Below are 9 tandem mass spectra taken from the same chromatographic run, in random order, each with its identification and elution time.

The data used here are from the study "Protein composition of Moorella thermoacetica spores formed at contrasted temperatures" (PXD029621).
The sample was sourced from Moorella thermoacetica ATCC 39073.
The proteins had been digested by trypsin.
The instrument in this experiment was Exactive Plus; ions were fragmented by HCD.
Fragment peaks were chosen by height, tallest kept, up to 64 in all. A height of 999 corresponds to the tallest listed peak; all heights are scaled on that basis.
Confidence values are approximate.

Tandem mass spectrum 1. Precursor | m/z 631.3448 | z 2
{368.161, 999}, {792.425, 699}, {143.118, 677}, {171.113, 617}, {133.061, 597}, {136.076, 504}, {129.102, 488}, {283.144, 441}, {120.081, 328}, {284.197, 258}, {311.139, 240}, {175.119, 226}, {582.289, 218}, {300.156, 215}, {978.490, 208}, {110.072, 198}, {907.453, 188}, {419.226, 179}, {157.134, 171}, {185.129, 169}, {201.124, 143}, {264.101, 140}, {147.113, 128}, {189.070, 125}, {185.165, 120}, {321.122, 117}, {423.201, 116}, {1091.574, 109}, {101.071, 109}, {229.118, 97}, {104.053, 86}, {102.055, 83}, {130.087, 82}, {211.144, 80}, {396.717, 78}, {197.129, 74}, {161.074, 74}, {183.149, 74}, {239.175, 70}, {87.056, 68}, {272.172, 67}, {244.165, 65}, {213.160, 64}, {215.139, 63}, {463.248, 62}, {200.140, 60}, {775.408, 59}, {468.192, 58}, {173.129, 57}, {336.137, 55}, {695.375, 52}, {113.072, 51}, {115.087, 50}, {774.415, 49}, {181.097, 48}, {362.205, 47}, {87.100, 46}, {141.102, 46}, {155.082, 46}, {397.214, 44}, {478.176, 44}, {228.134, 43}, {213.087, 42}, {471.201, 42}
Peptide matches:
* AVLADPLYGNTK | 0.99
Peak labels: 87.06 imm(N), 129.10 y1-H2O, 130.09 y1-NH3, 136.08 imm(Y), 143.12 a2, 147.11 y1, 171.11 b2, 284.20 b3, 300.16 internal LAD, 362.21 y3, 396.72 y7²⁺, 419.23 y4, 582.29 y5, 695.38 y6, 774.42 y7-H2O, 792.43 y7, 907.45 y8, 978.49 y9, 1091.57 y10
RT (min): 45.3

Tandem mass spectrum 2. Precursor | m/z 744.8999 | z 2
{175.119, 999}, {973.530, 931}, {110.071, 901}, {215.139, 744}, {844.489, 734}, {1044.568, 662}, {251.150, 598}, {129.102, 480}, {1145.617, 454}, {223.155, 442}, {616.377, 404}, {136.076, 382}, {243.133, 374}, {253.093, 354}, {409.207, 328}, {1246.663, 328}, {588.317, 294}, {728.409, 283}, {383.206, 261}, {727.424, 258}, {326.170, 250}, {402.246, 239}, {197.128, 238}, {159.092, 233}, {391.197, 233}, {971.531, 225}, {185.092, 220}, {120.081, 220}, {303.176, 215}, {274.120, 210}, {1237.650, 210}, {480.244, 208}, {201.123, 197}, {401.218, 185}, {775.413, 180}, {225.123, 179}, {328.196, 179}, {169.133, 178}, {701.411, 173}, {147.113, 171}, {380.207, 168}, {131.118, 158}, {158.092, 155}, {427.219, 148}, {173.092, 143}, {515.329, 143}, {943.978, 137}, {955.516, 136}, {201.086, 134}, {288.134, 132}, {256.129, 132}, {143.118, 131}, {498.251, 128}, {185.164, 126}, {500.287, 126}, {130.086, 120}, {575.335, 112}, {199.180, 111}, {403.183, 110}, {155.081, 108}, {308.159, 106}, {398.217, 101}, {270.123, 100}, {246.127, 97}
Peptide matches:
* ELTTAEVETLVQR | 0.99
Peak labels: 155.08 internal TA-H2O, 158.09 y1-NH3, 173.09 internal TA, 175.12 y1, 201.09 internal AE, 215.14 a2, 225.12 b2-H2O, 243.13 b2, 303.18 y2, 326.17 b3-H2O, 402.25 y3, 403.18 internal TTAE, 427.22 b4-H2O, 498.25 b5-H2O, 515.33 y4, 616.38 y5, 844.49 y7, 955.52 y8-H2O, 973.53 y8, 1044.57 y9, 1145.62 y10, 1246.66 y11
RT (min): 56.8

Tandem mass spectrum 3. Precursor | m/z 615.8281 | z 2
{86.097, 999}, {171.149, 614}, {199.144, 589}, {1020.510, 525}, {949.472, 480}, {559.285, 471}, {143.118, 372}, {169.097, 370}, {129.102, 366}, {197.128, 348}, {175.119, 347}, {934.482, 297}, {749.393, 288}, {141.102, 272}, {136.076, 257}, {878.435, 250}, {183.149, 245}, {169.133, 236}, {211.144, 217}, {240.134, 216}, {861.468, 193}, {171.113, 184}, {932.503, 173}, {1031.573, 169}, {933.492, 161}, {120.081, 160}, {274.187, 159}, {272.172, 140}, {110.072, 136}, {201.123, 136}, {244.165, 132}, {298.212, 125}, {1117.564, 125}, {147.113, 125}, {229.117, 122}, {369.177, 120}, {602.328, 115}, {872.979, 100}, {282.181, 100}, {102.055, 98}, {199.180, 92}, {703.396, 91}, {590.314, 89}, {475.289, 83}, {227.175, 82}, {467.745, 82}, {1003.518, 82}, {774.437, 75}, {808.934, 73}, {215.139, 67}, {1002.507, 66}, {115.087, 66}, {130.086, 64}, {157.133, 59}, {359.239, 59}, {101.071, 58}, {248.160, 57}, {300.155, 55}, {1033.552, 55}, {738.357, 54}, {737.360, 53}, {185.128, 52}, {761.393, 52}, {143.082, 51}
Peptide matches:
* LPAAEFNELAR | 0.99
Peak labels: 86.10 imm(L/I), 102.06 imm(E), 120.08 imm(F), 175.12 y1, 183.15 a2, 211.14 b2, 240.13 internal PAA, 282.18 b3, 359.24 y3, 369.18 internal PAAE, 559.29 y10²⁺, 602.33 y5, 749.39 y6, 878.44 y7, 949.47 y8, 1002.51 y9-H2O, 1003.52 y9-H2O iso1, 1020.51 y9, 1117.56 y10
RT (min): 49.3

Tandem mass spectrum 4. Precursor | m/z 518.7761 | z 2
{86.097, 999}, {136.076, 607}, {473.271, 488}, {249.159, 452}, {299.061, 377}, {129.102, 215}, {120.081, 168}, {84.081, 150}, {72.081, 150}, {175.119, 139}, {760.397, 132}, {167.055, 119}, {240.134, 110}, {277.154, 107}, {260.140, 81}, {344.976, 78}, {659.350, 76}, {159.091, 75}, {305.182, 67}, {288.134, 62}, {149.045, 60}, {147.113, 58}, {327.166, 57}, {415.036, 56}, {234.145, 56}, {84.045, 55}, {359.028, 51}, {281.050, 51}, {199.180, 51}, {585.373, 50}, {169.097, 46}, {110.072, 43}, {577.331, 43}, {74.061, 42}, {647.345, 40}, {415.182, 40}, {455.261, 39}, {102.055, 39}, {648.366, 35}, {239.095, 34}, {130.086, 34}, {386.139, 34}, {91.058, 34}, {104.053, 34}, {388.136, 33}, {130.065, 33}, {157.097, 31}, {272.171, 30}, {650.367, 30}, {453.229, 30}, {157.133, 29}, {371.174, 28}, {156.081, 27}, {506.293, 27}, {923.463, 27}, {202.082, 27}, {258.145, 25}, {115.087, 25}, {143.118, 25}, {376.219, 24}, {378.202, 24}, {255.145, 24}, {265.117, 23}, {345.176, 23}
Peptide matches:
* LYTWPAASK | 0.99
Peak labels: 74.06 imm(T), 84.08 imm(K-NH3), 86.10 imm(L/I), 129.10 y1-H2O, 130.09 y1-NH3, 136.08 imm(Y), 147.11 y1, 159.09 imm(W), 169.10 internal PA, 234.15 y2, 240.13 internal PAA, 249.16 a2, 260.14 internal TW-CO, 265.12 internal YT, 277.15 b2, 288.13 internal TW, 305.18 y3, 327.17 internal PAAS, 376.22 y4, 378.20 b3, 453.23 y8-H2O²⁺, 455.26 y5-H2O, 473.27 y5, 659.35 y6, 760.40 y7, 923.46 y8
RT (min): 43.3

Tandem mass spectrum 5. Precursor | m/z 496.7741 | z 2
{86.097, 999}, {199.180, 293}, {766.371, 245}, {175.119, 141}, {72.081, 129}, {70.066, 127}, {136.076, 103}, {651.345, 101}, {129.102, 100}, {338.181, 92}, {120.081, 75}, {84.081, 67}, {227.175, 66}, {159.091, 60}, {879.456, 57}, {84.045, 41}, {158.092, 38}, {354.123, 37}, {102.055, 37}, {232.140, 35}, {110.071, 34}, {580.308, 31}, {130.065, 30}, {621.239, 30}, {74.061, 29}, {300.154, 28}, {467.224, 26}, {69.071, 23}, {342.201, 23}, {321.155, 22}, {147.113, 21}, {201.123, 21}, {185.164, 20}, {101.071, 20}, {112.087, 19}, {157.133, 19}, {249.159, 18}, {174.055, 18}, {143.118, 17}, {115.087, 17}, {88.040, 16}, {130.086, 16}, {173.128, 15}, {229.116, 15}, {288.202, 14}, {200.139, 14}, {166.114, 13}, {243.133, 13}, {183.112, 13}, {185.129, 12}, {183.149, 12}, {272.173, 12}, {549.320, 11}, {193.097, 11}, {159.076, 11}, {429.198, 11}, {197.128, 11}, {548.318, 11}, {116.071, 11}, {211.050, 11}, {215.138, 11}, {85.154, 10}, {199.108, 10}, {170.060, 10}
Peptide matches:
* ILDALEYR | 0.99
Peak labels: 84.05 imm(E-H2O), 86.10 imm(L/I), 88.04 imm(D), 102.06 imm(E), 112.09 imm(R-NH3), 136.08 imm(Y), 157.13 internal AL-CO, 158.09 y1-NH3, 175.12 y1, 185.13 internal AL, 199.18 a2, 201.12 internal LD-CO, 215.14 internal LE-CO, 227.18 b2, 229.12 internal LD, 243.13 internal LE, 300.15 internal LDA, 321.16 y2-NH3, 338.18 y2, 342.20 b3, 429.20 internal DALE, 467.22 y3, 580.31 y4, 651.35 y5, 766.37 y6, 879.46 y7
RT (min): 47.0

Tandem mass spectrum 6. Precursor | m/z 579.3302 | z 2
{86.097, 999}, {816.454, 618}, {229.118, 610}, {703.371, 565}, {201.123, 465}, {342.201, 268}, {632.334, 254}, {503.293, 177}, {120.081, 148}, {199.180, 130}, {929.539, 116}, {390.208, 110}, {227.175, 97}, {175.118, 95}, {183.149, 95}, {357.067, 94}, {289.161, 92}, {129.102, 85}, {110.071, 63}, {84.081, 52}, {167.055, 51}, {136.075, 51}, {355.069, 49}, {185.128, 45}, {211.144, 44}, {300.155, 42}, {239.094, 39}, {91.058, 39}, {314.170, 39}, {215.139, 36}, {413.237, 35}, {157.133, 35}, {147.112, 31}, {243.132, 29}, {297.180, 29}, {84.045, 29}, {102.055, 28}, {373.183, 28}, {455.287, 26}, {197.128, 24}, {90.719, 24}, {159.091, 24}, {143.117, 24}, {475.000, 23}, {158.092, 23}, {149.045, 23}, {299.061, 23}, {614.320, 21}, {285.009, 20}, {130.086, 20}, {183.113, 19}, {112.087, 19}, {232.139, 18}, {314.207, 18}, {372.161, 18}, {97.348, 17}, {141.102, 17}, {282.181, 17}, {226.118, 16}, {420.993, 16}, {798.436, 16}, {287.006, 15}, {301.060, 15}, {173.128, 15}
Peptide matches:
* DLILAELTGGR | 0.99
Peak labels: 84.05 imm(E-H2O), 86.10 imm(L/I), 102.06 imm(E), 112.09 imm(R-NH3), 157.13 internal LA-CO, 158.09 y1-NH3, 175.12 y1, 185.13 internal LA, 197.13 internal LT-H2O, 199.18 internal LI-CO, 201.12 a2, 215.14 internal LT, 227.18 internal LI, 229.12 b2, 232.14 y2, 243.13 internal EL, 289.16 y3, 314.17 internal LAE, 314.21 a3, 342.20 b3, 373.18 y4-NH3, 390.21 y4, 455.29 b4, 503.29 y5, 614.32 y6-H2O, 632.33 y6, 703.37 y7, 816.45 y8, 929.54 y9
RT (min): 68.6

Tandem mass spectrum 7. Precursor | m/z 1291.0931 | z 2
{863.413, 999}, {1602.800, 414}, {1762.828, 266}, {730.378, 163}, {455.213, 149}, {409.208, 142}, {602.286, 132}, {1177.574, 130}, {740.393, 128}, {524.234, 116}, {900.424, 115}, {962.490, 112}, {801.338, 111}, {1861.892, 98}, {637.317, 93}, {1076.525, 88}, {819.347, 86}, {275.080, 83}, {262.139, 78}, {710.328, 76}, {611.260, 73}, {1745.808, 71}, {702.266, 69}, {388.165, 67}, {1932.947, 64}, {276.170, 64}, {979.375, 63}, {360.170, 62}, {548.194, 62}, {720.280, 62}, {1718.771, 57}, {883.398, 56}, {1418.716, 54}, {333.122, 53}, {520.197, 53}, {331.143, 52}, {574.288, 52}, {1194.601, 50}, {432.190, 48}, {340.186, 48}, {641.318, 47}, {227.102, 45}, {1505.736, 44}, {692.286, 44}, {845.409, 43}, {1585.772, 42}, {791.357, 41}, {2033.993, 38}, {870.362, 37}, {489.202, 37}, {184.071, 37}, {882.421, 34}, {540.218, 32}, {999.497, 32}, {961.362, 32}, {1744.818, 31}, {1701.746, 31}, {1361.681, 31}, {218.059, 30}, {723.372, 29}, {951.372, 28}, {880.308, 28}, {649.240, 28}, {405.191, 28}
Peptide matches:
* GC[Carbamidomethyl]GLC[Carbamidomethyl]TAVC[Carbamidomethyl]PSGALTNVPELDFKD | 0.99
Peak labels: 218.06 b2, 227.10 internal PE, 262.14 y2, 275.08 b3, 276.17 internal FK, 331.14 internal C[Carbamidomethyl]GL, 333.12 internal C[Carbamidomethyl]TA, 340.19 internal PEL, 360.17 a4, 388.17 b4, 409.21 y3, 432.19 internal GLC[Carbamidomethyl]T, 455.21 internal PELD, 520.20 a5, 524.23 y4, 548.19 b5, 637.32 y5, 649.24 b6, 692.29 a7, 702.27 b7-H2O, 720.28 b7, 730.38 internal PELDFK, 791.36 a8, 801.34 b8-H2O, 819.35 b8, 845.41 y7-H2O, 863.41 y7, 961.36 b9-H2O, 962.49 y8, 979.38 b9, 1076.53 y9, 1177.57 y10, 1361.68 y12, 1418.72 y13, 1505.74 y14, 1585.77 y15-NH3, 1602.80 y15, 1701.75 b17-NH3, 1718.77 b17, 1744.82 y16-H2O, 1745.81 y16-NH3, 1762.83 y16, 1861.89 y17, 1932.95 y18, 2033.99 y19
RT (min): 67.0

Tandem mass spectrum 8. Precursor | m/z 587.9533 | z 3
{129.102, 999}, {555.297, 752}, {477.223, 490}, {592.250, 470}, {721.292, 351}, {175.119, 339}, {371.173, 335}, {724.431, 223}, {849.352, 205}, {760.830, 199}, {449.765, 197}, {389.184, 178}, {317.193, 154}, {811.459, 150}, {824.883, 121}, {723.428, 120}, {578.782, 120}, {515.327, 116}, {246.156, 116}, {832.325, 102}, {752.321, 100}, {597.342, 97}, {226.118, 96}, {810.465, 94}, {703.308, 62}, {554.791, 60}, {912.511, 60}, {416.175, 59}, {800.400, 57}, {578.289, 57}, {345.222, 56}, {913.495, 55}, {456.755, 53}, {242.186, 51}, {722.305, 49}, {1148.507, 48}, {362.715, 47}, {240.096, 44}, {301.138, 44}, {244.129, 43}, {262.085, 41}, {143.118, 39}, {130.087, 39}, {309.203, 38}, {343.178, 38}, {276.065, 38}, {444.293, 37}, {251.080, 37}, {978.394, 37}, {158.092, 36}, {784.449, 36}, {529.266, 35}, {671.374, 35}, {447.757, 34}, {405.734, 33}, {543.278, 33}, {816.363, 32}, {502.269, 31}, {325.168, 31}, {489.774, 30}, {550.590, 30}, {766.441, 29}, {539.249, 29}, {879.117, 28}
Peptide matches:
* LKDKEGLEQEDC[Carbamidomethyl]AAR | 0.99
Peak labels: 158.09 y1-NH3, 175.12 y1, 242.19 b2, 246.16 y2, 317.19 y3, 416.18 y7-H2O²⁺, 477.22 y4, 592.25 y5, 671.37 b6, 721.29 y6, 752.32 y13-NH3²⁺, 760.83 y13²⁺, 766.44 b7-H2O, 784.45 b7, 816.36 y14-NH3²⁺, 824.88 y14²⁺, 832.33 y7-NH3, 849.35 y7, 913.50 b8, 978.39 y8, 1148.51 y10
Another precursor seems to contribute: GGM[Oxidation]TSHAAVVAR/2 at m/z 586.80, with 262.09 b3, 345.22 y3, 444.29 y4, 515.33 y5, 723.43 y7
RT (min): 16.4

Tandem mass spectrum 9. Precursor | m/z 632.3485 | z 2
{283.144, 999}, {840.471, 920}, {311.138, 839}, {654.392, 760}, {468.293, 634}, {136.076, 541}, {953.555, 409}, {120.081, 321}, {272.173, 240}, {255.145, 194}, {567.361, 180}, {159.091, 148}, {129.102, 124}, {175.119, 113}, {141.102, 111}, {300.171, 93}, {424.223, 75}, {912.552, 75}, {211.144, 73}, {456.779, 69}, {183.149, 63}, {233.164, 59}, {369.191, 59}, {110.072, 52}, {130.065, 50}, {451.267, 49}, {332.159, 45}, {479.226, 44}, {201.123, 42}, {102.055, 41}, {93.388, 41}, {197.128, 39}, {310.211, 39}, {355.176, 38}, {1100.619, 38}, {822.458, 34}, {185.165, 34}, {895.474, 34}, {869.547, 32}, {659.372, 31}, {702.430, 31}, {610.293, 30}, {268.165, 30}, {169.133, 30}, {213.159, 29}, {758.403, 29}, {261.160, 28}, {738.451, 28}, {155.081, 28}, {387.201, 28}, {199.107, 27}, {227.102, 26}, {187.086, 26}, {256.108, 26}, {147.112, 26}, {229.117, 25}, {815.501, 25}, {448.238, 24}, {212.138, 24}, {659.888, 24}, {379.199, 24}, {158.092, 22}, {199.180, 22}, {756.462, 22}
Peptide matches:
* YFIWSVPVPR | 0.99
Peak labels: 120.08 imm(F), 136.08 imm(Y), 158.09 y1-NH3, 159.09 imm(W), 169.13 internal VP-CO, 175.12 y1, 197.13 internal VP, 233.16 internal FI-CO, 255.15 y2-NH3, 261.16 internal FI, 272.17 y2, 283.14 a2, 300.17 internal IW, 311.14 b2, 369.19 internal IWS-H2O, 387.20 internal IWS, 424.22 b3, 451.27 y4-NH3, 468.29 y4, 567.36 y5, 654.39 y6, 822.46 y7-H2O, 840.47 y7, 953.56 y8, 1100.62 y9
RT (min): 71.3